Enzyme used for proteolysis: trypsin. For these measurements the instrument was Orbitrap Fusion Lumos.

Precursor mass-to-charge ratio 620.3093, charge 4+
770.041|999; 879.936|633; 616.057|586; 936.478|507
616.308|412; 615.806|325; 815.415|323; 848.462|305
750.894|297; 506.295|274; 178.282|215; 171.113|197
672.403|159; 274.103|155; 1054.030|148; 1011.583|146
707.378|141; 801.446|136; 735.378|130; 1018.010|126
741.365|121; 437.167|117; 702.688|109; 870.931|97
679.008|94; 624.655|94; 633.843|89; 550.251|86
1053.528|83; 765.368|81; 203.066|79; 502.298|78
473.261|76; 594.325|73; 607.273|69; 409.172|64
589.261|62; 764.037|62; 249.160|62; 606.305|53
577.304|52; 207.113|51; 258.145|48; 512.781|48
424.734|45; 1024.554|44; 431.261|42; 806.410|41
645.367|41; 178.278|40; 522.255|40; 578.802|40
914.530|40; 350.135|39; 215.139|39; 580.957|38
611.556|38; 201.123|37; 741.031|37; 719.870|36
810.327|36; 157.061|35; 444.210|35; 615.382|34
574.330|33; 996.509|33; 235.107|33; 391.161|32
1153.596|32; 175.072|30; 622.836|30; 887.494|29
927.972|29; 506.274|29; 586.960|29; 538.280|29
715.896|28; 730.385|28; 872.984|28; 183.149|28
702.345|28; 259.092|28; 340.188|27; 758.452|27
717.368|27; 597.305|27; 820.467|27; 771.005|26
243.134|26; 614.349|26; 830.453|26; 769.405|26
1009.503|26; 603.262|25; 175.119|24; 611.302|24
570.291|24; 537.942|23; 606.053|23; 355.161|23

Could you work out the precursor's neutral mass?
2477.208 Da. Working: subtract the proton mass 1.00728 from the m/z, then multiply by 4.

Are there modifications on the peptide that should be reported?
No modification to report.

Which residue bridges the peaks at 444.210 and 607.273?
That is a gap of 163.063, so it matches tyrosine (Y) (residue mass 163.063).

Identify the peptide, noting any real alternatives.
1) GLSDAYIEESFLEHELANANKK, almost certain

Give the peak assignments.
b2 at 171.113, internal SD-CO at 175.072, internal LS at 201.123, internal SD at 203.066, internal AY-CO at 207.113, internal IE-CO at 215.139, internal AY at 235.107, internal IE at 243.134, b3 at 258.145, internal EE at 259.092, internal SDA at 274.103, internal DAY at 350.135, b4-H2O at 355.161, internal SDAY at 437.167, b5 at 444.210, y9++ at 512.781, y5 at 574.330, y10++ at 577.304, y15+++ at 586.960, b6-H2O at 589.261, y21++++ at 606.053, y21++++ iso1 at 606.305, b6 at 607.273, p-H2O++++ at 615.806, p-NH3++++ at 616.057, p-NH3++++ iso1 at 616.308, y16+++ at 624.655, y11++ at 633.843, y6 at 645.367, y17+++ at 679.008, b7-H2O at 702.345, y18+++ at 702.688, y12++ at 707.378, y19+++ at 741.031, y13++ at 750.894, y7 at 758.452, y20+++ at 770.041, y14-H2O++ at 806.410, y14++ at 815.415, y15-H2O++ at 870.931, y15++ at 879.936, y8 at 887.494, y16-NH3++ at 927.972, y16++ at 936.478, y17-NH3++ at 1009.503, y17++ at 1018.010, y9 at 1024.554, y18++ at 1053.528, y18++ iso1 at 1054.030, y10 at 1153.596